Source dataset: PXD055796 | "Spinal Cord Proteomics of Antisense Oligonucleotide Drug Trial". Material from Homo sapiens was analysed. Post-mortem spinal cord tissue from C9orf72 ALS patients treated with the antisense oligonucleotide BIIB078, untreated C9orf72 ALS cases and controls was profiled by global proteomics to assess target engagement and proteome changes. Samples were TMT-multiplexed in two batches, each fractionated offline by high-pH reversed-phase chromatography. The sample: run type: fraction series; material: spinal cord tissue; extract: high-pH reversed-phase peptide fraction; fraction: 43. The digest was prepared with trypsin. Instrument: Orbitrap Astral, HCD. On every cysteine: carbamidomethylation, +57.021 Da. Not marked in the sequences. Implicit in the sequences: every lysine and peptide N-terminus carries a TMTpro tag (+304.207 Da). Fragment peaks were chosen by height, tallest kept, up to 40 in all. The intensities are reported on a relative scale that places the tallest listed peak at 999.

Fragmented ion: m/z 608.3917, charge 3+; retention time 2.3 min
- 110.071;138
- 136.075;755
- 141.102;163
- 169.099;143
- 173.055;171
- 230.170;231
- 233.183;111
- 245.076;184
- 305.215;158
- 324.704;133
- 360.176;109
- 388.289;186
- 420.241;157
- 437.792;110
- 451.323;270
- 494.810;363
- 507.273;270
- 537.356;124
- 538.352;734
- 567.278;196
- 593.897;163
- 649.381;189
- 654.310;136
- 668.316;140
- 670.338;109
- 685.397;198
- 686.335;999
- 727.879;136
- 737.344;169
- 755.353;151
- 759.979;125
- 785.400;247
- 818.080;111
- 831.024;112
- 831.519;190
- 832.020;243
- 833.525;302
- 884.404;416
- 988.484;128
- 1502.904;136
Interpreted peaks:
| m/z | ion |
|---|---|
| 451.323 | y1 +K |
| 538.352 | y2 +S |
| 437.792 | b2^2+ +KH |
| 494.810 | b3^2+ +N |
| 110.071 | H immonium |
| 305.215 | whole tag |
Leading candidate: KHNLLASK [0.95]
Chemical formula: C64[13C]21H146N16[15N]6O20 | Monoisotopic mass: 1822.1610 Da | Precursor error: -4.3 ppm | Share of listed intensity explained: 19% | Backbone bonds with an ion: 4 of 7 | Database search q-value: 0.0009 | Source protein: Spectrin beta chain, non-erythrocytic 1 (SPTBN1, Q01082) | Organism: Homo sapiens | Neutral mass: 1822.153 Da